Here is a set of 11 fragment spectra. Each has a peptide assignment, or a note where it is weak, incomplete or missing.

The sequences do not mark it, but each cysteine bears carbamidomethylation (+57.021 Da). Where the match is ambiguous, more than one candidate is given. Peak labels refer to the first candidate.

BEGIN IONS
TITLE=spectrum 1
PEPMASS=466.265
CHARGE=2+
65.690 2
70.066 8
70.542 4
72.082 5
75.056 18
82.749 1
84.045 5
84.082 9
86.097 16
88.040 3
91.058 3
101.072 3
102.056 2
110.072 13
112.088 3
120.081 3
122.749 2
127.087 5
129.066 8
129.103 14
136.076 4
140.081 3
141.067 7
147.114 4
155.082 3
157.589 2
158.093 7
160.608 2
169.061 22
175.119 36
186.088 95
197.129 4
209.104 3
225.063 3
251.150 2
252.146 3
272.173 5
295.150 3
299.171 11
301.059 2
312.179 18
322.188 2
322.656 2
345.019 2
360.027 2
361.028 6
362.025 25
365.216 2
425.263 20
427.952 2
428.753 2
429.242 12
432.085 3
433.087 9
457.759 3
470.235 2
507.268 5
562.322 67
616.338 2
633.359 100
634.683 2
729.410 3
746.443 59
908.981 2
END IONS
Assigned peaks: Q-NH3 immonium = 84.05, L/I immonium = 86.10, Q immonium = 101.07, H immonium = 110.07, R-NH3 immonium = 112.09, a(2) = 158.09, b(2)-NH3 = 169.06, y(1) = 175.12, b(2) = 186.09, int(AH) = 209.10, int(HL) = 251.15, y(2)-NH3 = 295.15, b(3) = 299.17, y(2) = 312.18, int(IAH) = 322.19, y(6)-NH3++ = 365.22, y(3) = 425.26, y(7)-NH3++ = 429.24, b(5) = 507.27, y(4) = 562.32, y(5)-NH3 = 616.34, y(5) = 633.36, y(6) = 746.44
Candidate: GQIAHLHR (0.99)
Elemental formula: C40H66N16O10; Share of listed intensity explained: 73%; Source protein: Serine--tRNA ligase (serS, A0A7H8UIK7); Taxon: Enterobacter cloacae; Neutral mass: 930.515 Da

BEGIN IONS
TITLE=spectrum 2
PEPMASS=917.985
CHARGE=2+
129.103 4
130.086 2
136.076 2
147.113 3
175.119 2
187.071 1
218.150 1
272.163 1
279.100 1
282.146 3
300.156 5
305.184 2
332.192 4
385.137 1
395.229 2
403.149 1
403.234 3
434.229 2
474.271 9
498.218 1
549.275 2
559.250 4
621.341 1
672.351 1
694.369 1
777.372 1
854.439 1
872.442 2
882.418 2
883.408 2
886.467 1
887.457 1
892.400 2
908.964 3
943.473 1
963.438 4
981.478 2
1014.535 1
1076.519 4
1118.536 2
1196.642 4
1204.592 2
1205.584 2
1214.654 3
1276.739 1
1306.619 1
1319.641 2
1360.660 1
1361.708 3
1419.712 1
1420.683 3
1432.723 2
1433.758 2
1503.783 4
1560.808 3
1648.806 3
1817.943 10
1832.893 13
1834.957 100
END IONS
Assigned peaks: y(1)-H2O = 129.10, y(1)-NH3 = 130.09, y(1) = 147.11, int(TLG) = 272.16, y(3) = 332.19, int(TGED) = 403.15, y(4) = 403.23, y(5) = 474.27, b(11)-H2O++ = 549.28, b(5) = 559.25, y(6) = 621.34, b(6) = 672.35, b(8) = 886.47, precursor-H2O++ = 908.96, b(9) = 943.47, b(10) = 1014.54, b(12)-H2O = 1196.64, b(12) = 1214.65, y(13) = 1276.74, b(13) = 1361.71, b(14) = 1432.72, b(15) = 1503.78, b(16) = 1560.81, precursor = 1834.96
Candidate: RTGEDITLGATVFAAGQK (0.99)
Elemental formula: C79H131N23O27; Share of listed intensity explained: 64%; Neutral mass: 1833.955 Da

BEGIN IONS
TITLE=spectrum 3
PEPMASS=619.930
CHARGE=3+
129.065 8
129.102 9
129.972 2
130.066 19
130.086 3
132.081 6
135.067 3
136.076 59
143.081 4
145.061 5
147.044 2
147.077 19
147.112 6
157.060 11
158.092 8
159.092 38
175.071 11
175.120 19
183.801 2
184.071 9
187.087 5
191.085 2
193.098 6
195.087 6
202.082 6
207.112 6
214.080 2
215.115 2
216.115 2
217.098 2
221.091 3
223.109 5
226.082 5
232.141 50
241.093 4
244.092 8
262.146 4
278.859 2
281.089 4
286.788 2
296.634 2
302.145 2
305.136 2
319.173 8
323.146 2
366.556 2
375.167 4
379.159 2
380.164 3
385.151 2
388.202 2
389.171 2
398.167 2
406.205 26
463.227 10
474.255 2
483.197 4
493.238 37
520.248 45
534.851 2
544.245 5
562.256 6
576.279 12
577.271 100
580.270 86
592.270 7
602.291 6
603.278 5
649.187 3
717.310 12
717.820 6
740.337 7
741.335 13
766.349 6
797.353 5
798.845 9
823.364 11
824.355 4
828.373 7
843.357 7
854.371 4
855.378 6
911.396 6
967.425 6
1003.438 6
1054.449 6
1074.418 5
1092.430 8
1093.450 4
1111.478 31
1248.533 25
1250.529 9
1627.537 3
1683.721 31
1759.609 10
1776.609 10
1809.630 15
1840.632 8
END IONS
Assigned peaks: y(1)-NH3 = 158.09, y(1) = 175.12, y(4)-NH3++ = 215.12, y(10)-H2O++ = 493.24, y(12)-H2O++ = 602.29, y(14)-H2O++ = 740.34, y(17)-NH3++ = 855.38, b(17) = 1683.72
Candidate: MGGDEFAM(ox)TIGGDNAEAR (0.45); M(ox)GGDEFAMTIGGDNAEAR (0.15)
The doubt is over which residue is modified.
Neutral mass: 1856.768 Da

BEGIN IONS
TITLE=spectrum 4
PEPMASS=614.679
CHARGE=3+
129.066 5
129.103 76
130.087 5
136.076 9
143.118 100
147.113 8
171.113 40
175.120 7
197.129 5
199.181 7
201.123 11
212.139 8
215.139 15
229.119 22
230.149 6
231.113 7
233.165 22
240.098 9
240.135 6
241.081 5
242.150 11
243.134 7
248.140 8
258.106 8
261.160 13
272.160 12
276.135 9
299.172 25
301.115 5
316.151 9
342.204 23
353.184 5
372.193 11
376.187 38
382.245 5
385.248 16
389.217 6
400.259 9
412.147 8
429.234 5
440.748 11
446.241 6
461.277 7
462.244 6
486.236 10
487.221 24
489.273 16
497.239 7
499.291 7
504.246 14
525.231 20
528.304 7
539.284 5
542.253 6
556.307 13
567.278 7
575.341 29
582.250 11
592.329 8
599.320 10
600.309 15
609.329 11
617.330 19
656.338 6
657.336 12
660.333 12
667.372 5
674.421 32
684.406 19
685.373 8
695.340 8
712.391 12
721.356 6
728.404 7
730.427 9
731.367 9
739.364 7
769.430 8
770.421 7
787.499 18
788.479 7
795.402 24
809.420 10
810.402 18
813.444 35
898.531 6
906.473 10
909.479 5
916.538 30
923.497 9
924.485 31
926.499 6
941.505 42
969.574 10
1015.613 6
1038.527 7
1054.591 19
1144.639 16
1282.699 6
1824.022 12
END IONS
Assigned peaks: y(1)-H2O = 129.10, y(1)-NH3 = 130.09, y(1) = 147.11, b(2)-NH3 = 240.10, int(VSE) = 316.15, int(VEI) = 342.20, b(3)-NH3 = 353.18, y(7)-H2O++ = 385.25, int(EIVS) = 429.23, int(QIEK) = 499.29, y(5) = 575.34, b(5)-H2O = 609.33, y(6) = 674.42, y(13)-NH3++ = 728.40, b(6)-NH3 = 739.36, y(7) = 787.50, b(7)-H2O = 809.42, b(7)-NH3 = 810.40, y(8)-H2O = 898.53, b(8)-NH3 = 909.48, y(8) = 916.54, b(8) = 926.50, y(9) = 1015.61, b(9)-NH3 = 1038.53
Candidate: QQIEKEAVEIVSEVLK (0.90)
Elemental formula: C81H140N20O28; Share of listed intensity explained: 26%; Neutral mass: 1841.015 Da

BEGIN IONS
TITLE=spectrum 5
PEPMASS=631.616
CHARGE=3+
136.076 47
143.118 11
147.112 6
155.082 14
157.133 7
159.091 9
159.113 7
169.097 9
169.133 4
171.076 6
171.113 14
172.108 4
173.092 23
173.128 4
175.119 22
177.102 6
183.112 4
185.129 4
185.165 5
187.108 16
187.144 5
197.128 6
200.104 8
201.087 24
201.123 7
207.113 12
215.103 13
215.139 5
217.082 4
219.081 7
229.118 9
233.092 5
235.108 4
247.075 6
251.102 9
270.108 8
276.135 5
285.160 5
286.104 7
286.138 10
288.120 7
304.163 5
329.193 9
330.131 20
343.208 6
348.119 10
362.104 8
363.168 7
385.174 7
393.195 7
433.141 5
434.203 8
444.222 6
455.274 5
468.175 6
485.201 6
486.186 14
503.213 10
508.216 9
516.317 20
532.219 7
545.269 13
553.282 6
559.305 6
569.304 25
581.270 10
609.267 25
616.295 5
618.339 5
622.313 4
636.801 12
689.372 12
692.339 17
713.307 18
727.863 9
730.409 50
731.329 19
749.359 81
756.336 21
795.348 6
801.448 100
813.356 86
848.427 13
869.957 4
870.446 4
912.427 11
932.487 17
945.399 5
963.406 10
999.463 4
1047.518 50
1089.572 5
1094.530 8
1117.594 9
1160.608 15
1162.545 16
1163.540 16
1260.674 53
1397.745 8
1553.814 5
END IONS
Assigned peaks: Y immonium = 136.08, a(2) = 172.11, y(1) = 175.12, b(2) = 200.10, b(3)-NH3 = 270.11, int(VGF) = 304.16, y(3)-CH4SO = 329.19, y(3) = 393.20, y(4)-CH4SO = 444.22, b(5)-H2O = 485.20, b(5)-NH3 = 486.19, b(5) = 503.21, y(4) = 508.22, y(5)-CH4SO = 545.27, y(5) = 609.27, b(6) = 616.30, y(6)-CH4SO = 692.34, b(7)-H2O = 713.31, b(7) = 731.33, y(7)-CH4SO = 749.36, y(6) = 756.34, y(7)-H2O = 795.35, y(7) = 813.36, y(8)-CH4SO = 848.43, y(8) = 912.43, b(9)-H2O = 963.41, y(9) = 999.46
Candidate: QASDTIDYSVGFTDM(ox)AR (0.99)
Elemental formula: C79H121N21O31S; Share of listed intensity explained: 36%; Source protein: Thymidine phosphorylase (deoA, A0A156Q694); Taxon: Enterobacter cloacae; Neutral mass: 1891.826 Da

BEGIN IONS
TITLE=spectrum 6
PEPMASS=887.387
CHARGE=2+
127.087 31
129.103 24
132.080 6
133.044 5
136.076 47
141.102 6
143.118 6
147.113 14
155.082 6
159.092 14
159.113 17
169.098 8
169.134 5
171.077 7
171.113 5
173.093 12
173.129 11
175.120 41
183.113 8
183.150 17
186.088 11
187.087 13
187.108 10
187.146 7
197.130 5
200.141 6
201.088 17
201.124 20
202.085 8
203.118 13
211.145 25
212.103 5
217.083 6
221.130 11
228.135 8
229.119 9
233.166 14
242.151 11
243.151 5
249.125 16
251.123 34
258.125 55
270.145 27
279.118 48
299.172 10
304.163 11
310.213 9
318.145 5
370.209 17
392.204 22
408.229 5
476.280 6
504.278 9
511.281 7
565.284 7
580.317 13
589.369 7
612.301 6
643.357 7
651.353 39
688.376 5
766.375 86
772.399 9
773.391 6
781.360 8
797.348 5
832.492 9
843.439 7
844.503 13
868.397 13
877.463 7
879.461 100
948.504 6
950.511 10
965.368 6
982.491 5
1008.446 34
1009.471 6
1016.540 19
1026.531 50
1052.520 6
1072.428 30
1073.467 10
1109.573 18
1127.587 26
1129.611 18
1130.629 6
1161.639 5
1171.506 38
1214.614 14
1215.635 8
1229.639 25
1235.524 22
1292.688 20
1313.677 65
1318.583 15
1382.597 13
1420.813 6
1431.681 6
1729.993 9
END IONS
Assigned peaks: Y immonium = 136.08, y(1) = 175.12, a(2) = 251.12, b(2) = 279.12, b(3) = 392.20, y(5) = 565.28, y(7) = 781.36, y(8) = 868.40, y(10)-CH4SO = 1008.45, y(10) = 1072.43, y(11)-CH4SO = 1171.51, y(11) = 1235.52, y(12)-CH4SO = 1318.58, y(12) = 1382.60, y(13)-CH4SO = 1431.68
Candidate: FMLFYGM(ox)SSESAMTR (0.99)
Elemental formula: C77H116N18O24S3; Share of listed intensity explained: 23%; Neutral mass: 1772.759 Da

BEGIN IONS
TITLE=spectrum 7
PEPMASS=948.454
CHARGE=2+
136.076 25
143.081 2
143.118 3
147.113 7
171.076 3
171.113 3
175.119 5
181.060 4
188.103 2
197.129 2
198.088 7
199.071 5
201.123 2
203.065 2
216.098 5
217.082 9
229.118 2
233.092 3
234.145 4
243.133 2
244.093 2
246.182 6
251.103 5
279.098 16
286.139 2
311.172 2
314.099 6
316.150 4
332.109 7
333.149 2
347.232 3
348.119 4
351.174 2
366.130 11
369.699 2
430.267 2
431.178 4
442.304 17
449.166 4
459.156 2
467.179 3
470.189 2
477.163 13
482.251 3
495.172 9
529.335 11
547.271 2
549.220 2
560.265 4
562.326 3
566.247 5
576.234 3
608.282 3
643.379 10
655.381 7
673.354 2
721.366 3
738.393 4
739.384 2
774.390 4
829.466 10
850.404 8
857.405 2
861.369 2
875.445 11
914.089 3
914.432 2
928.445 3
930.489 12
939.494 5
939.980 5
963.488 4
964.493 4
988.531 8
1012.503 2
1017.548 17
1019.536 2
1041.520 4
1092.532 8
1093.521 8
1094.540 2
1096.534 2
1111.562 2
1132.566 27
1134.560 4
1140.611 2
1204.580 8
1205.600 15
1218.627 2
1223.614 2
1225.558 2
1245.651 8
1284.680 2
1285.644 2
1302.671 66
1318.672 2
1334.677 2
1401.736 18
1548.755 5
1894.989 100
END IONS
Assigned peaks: Y immonium = 136.08, int(GL-CO) = 143.12, y(1) = 147.11, int(GL) = 171.11, int(PV) = 197.13, int(SE-H2O) = 199.07, int(EV-CO) = 201.12, int(DS) = 203.07, int(SE) = 217.08, int(EV) = 229.12, y(2) = 246.18, a(2) = 251.10, b(2) = 279.10, int(EVG) = 286.14, int(DSE-H2O) = 314.10, int(SEV) = 316.15, int(DSE) = 332.11, b(3)-H2O = 348.12, b(3) = 366.13, int(DSEV) = 431.18, y(4) = 442.30, a(4) = 467.18, b(4)-H2O = 477.16, b(4) = 495.17, y(5) = 529.34, b(5)-H2O = 576.23, y(6) = 643.38, y(7) = 829.47, b(8)-H2O = 861.37, y(9) = 1017.55, y(10) = 1132.57, y(11) = 1245.65, y(12)-NH3 = 1285.64, y(12) = 1302.67, y(13) = 1401.74
Candidate: YDSEVGLDSTWNSPVVK (0.99)
Elemental formula: C84H126N20O30; Share of listed intensity explained: 50%; Neutral mass: 1894.893 Da

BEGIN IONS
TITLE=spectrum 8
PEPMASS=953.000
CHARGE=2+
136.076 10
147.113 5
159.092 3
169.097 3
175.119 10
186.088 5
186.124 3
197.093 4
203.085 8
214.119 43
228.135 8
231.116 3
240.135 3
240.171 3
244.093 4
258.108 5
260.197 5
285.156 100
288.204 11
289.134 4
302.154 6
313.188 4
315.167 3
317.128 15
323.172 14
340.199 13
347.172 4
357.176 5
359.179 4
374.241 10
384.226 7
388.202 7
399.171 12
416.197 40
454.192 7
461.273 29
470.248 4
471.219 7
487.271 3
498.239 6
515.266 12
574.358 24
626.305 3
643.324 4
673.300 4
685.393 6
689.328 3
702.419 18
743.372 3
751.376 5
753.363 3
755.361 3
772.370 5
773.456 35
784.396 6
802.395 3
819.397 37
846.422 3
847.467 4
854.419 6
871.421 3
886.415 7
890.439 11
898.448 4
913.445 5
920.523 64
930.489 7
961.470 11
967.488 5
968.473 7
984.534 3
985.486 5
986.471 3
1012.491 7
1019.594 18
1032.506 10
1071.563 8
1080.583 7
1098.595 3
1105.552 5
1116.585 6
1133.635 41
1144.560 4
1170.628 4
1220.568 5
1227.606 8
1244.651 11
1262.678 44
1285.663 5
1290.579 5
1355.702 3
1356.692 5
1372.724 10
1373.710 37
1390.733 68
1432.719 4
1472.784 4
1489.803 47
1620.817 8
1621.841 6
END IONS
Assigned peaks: y(1) = 147.11, int(NA) = 186.09, a(2) = 186.12, b(2)-NH3 = 197.09, int(AM) = 203.09, b(2) = 214.12, int(VQ) = 228.14, int(MV) = 231.12, int(EN) = 244.09, int(QE) = 258.11, y(2) = 260.20, b(3) = 285.16, int(AMV) = 302.15, int(AQL) = 313.19, int(LSN) = 315.17, int(NAM) = 317.13, int(FAQ) = 347.17, int(VQE) = 357.18, int(MVQ) = 359.18, y(3) = 374.24, a(4) = 388.20, b(4)-NH3 = 399.17, b(4) = 416.20, y(4) = 461.27, int(VQEN) = 471.22, a(5) = 487.27, b(5)-NH3 = 498.24, b(5) = 515.27, y(5) = 574.36, b(6)-NH3 = 626.31, b(6) = 643.32, y(6)-NH3 = 685.39, y(6) = 702.42, b(7) = 772.37, y(7) = 773.46, b(8) = 886.42, y(8) = 920.52, b(9) = 985.49, y(9) = 1019.59, y(10) = 1133.64, y(11) = 1262.68, y(12)-H2O = 1372.72, y(12)-NH3 = 1373.71, y(12) = 1390.73, y(13)-NH3 = 1472.78, y(13) = 1489.80
Candidate: VNAMVQENVFAQLSNIK (0.99)
Elemental formula: C83H137N23O26S; Share of listed intensity explained: 70%; Neutral mass: 1903.985 Da

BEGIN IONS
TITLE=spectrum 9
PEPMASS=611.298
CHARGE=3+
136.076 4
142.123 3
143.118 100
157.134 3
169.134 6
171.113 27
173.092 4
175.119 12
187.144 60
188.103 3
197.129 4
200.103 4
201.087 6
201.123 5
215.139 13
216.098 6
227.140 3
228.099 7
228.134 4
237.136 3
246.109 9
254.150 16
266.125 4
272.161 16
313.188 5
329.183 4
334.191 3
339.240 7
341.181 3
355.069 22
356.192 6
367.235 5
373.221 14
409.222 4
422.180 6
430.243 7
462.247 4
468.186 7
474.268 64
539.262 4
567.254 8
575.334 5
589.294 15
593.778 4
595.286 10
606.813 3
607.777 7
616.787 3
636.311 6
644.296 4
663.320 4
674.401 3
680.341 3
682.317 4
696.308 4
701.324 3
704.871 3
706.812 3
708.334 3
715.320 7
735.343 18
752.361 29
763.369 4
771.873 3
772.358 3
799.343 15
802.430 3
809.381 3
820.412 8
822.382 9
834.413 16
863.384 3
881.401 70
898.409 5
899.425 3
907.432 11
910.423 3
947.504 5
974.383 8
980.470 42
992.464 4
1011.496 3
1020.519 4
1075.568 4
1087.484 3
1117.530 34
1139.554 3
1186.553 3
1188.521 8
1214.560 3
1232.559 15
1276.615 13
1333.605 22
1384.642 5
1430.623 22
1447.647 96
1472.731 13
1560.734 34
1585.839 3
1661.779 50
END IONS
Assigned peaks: y(1) = 175.12, b(3)-CH4SO = 228.10, y(4) = 474.27, b(12)++ = 644.30, b(15)-NH3++ = 763.37, b(15)++ = 771.87, y(16)-NH3++ = 834.41, y(9) = 947.50, b(11) = 1188.52
Candidate: M(ox)SGQTHQVMTAVALADR (0.50); MSGQTHQVM(ox)TAVALADR (0.35)
The doubt is over which residue is modified.
Source protein: dTTP/UTP pyrophosphatase (DN595_05050, A0AB37VND2); Taxon: Enterobacter cloacae; Neutral mass: 1830.872 Da

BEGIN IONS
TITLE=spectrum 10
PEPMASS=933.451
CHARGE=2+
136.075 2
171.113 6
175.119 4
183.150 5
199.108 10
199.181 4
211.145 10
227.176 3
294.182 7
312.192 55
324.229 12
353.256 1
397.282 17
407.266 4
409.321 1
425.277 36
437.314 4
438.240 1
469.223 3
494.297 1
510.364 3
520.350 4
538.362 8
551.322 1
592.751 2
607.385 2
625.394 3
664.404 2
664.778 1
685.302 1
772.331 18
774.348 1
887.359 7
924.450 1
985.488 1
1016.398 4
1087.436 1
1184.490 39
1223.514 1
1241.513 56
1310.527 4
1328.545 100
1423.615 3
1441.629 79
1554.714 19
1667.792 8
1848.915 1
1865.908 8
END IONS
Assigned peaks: Y immonium = 136.08, a(2) = 171.11, y(1) = 175.12, int(PL-CO) = 183.15, b(2) = 199.11, int(LI-CO) = 199.18, int(PL) = 211.15, int(LI) = 227.18, b(3)-H2O = 294.18, b(3) = 312.19, int(PLI) = 324.23, a(4) = 397.28, b(4)-H2O = 407.27, b(4) = 425.28, int(PLII) = 437.31, y(3) = 469.22, a(5) = 510.36, b(5)-H2O = 520.35, b(5) = 538.36, y(10)++ = 592.75, b(6)-H2O = 607.39, b(6) = 625.39, b(7)-H2O = 664.40, y(12)++ = 664.78, y(5) = 685.30, y(6) = 772.33, y(7) = 887.36, precursor-H2O++ = 924.45, y(8) = 1016.40, y(9) = 1087.44, y(10) = 1184.49, y(11) = 1241.51, y(12)-H2O = 1310.53, y(12) = 1328.55, y(13)-H2O = 1423.62, y(13) = 1441.63, y(14) = 1554.71, y(15) = 1667.79, precursor = 1865.91
Candidate: TPLIISGPAEDSSEMYR (0.99)
Elemental formula: C80H128N20O29S; Share of listed intensity explained: 98%; Source protein: Protein translocase subunit SecA (secA, A0A6S5JML9); Taxon: Enterobacter cloacae; Neutral mass: 1864.887 Da

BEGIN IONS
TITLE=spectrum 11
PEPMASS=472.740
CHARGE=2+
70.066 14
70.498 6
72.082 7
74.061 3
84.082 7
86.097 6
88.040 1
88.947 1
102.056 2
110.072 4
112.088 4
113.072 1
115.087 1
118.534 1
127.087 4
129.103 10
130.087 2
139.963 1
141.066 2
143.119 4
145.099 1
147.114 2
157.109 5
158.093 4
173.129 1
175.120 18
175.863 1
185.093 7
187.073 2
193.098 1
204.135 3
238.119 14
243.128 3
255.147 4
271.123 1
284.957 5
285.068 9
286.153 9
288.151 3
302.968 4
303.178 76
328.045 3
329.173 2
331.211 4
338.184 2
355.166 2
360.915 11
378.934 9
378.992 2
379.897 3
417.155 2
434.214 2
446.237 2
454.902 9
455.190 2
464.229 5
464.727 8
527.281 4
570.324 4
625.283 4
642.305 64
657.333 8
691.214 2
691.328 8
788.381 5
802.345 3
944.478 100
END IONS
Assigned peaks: P immonium = 70.07, D immonium = 88.04, R-NH3 immonium = 112.09, y(1)-H2O = 157.11, y(1)-NH3 = 158.09, y(1) = 175.12, int(AD) = 187.07, b(2)-NH3 = 271.12, y(2)-NH3 = 286.15, b(2) = 288.15, y(2) = 303.18, y(6)++ = 329.17, int(PAAD) = 355.17, precursor-NH3++ = 464.23, b(5) = 527.28, b(6)-NH3 = 625.28, b(6) = 642.31, y(6) = 657.33, y(7) = 788.38, precursor = 944.48
Candidate: RMPAADQR (0.99)
Elemental formula: C37H65N15O12S; Share of listed intensity explained: 63%; Source protein: ATP-dependent RNA helicase RhlB (rhlB, A0A7H8UAW8); Taxon: Enterobacter cloacae; Neutral mass: 943.465 Da

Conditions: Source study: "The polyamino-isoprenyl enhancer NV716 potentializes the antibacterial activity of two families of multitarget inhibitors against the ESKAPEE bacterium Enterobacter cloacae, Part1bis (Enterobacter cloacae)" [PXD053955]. Sample source (organism): Enterobacter cloacae. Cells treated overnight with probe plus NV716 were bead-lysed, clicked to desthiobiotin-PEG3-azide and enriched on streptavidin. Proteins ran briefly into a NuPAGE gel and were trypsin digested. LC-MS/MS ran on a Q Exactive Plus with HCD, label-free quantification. Proteins were cut into peptides with trypsin. Instrument of acquisition: Q Exactive Plus. Charge deconvolution was applied to those fragments whose charge was readable.